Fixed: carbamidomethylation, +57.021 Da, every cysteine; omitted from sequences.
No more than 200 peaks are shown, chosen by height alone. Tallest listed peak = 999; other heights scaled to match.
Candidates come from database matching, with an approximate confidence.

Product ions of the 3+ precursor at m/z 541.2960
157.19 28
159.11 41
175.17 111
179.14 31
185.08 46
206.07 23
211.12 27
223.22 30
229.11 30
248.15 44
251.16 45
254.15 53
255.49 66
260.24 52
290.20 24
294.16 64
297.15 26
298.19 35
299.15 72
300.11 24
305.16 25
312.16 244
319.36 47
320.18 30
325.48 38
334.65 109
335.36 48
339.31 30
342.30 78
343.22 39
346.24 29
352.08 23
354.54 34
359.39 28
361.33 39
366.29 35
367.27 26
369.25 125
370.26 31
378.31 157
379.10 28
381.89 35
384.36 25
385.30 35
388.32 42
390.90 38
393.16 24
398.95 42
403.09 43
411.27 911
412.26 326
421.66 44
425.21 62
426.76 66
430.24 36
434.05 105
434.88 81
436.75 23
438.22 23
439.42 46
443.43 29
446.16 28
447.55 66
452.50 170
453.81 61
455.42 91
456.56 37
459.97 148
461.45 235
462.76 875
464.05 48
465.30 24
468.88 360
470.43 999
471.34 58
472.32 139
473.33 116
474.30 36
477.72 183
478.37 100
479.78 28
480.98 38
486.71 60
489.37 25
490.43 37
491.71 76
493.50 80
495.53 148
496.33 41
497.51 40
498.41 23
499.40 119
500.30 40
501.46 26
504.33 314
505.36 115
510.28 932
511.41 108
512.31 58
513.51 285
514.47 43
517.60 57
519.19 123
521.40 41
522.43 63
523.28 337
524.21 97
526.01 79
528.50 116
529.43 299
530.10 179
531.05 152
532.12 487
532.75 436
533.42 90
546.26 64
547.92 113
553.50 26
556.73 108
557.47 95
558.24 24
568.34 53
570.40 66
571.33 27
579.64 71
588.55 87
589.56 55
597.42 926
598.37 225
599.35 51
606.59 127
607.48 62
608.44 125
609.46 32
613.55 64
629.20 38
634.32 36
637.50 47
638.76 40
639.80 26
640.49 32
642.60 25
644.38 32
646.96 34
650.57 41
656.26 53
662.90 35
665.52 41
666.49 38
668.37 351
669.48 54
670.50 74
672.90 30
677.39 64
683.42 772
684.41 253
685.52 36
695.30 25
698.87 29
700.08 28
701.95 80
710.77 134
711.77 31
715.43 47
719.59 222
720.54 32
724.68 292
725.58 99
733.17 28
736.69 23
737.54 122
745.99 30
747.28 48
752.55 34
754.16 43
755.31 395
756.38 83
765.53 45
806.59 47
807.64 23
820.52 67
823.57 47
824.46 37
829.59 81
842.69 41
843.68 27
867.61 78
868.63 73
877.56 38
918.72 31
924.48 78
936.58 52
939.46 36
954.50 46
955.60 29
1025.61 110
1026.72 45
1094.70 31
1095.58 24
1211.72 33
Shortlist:
  LANRLDPSSASVVHR (99%)
Modified residues: none; Formula: C68H116N24O22; Error: -2.1 ppm; Matched intensity: 44%; Bonds covered: 10 of 14; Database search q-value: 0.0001; Source protein: RNA editing associated helicase 2 (REH2, Q581T1); Residues: 1985-1999; Neutral mass: 1620.866 Da; Stretches of unproven order: L1-A2, N3-L5, P7-S8
Matched peaks:
m/z 175.17: y_1
m/z 185.08: b_2
m/z 312.16: y_2
m/z 334.65: y_6^2
m/z 369.25: y_7-18^2
m/z 378.31: y_7^2
m/z 411.27: y_3
m/z 412.26: y_3+i
m/z 468.88: b_9-18^2
m/z 470.43: y_9^2
m/z 477.72: b_9^2
m/z 510.28: y_4
m/z 511.41: y_4+i
m/z 513.51: b_10^2
m/z 547.92: b_11-18^2
m/z 556.73: b_11^2
m/z 568.34: b_5
m/z 597.42: y_5
m/z 598.37: y_5+i
m/z 606.59: b_12^2
m/z 668.37: y_6
m/z 669.48: y_6+i
m/z 683.42: b_6
m/z 684.41: b_6+i
m/z 719.59: y_13^2
m/z 724.68: b_14^2
m/z 755.31: y_7 or y_14^2
m/z 939.46: y_9
m/z 954.50: b_9
m/z 955.60: b_9+i
m/z 1025.61: b_10
m/z 1026.72: b_10+i
m/z 1211.72: b_12

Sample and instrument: The sample comes from Trypanosoma brucei brucei TREU927. The sample: strain: TREU927; material: affinity-purified mitoribosomal small subunit assembly intermediate. Digestion protease: trypsin. The instrument was LTQ Orbitrap Elite. Fragments were measured at unit resolution, so match them within 0.5 m/z.